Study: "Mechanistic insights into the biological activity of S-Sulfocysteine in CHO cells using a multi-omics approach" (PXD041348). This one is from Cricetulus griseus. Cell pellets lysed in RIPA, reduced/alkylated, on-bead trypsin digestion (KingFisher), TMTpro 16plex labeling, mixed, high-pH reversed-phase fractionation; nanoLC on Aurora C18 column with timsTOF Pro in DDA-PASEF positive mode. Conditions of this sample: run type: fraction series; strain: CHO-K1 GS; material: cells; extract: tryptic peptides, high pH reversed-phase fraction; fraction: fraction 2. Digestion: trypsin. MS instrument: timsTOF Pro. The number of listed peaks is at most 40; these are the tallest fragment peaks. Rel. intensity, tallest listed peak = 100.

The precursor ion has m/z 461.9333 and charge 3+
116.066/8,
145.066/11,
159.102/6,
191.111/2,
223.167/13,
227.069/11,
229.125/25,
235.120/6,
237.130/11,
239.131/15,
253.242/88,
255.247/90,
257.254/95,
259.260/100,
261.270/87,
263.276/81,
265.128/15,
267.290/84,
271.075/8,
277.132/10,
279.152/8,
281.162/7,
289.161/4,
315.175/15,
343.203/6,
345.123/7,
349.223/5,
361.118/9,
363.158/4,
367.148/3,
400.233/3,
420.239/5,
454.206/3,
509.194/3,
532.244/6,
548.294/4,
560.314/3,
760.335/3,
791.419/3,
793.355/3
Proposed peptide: [+304.2071]-DQDGGRK[+304.2071]
Estimated probability: 0.80
Neutral mass: 1382.778 Da
Fragment assignments: 420.239 -> b1, 548.294 -> b2, 760.335 -> b5-NH3